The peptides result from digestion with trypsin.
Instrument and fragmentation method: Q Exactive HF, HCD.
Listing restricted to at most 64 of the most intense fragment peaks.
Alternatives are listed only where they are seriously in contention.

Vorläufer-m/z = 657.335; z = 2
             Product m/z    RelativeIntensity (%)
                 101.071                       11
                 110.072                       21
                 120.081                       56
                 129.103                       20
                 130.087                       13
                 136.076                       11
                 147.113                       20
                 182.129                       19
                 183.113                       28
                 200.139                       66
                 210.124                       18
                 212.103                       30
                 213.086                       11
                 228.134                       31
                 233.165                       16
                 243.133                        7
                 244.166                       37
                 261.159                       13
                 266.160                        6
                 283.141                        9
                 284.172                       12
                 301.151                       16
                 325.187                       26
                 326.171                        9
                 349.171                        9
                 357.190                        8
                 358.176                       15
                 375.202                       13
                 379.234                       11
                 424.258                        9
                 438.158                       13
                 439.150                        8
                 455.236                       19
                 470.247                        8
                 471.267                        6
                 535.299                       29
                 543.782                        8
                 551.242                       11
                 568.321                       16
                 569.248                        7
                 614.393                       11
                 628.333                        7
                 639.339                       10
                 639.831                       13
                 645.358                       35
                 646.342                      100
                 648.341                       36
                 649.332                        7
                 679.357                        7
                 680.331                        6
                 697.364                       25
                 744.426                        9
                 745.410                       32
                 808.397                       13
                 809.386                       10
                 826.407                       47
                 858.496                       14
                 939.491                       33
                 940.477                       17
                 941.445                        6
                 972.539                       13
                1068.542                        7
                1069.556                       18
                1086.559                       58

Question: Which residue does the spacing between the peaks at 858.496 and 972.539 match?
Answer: The residue matching the gap of 114.043 is asparagine (N), residue mass 114.043.

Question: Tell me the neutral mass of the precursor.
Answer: By the relation M = (m/z − 1.00728) × 2, M is 1312.655 Da.

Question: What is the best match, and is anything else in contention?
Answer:
#1 EDPNLVPSISN(deam)K [0.90]

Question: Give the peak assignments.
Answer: 129.10 [y1-H2O], 130.09 [y1-NH3], 147.11 [y1], 325.19 [int PNL], 349.17 [y3], 424.26 [int PNLV], 438.16 [b4-H2O], 439.15 [b4-NH3], 535.30 [y10²⁺], 551.24 [b5-H2O], 628.33 [y6-H2O], 646.34 [y6], 745.41 [y7], 858.50 [y8], 972.54 [y9]

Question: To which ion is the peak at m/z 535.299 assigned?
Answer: The ion at m/z 535.299 is y10²⁺, corresponding to the last 10 residues (PNLVPSISNK), charge 2+.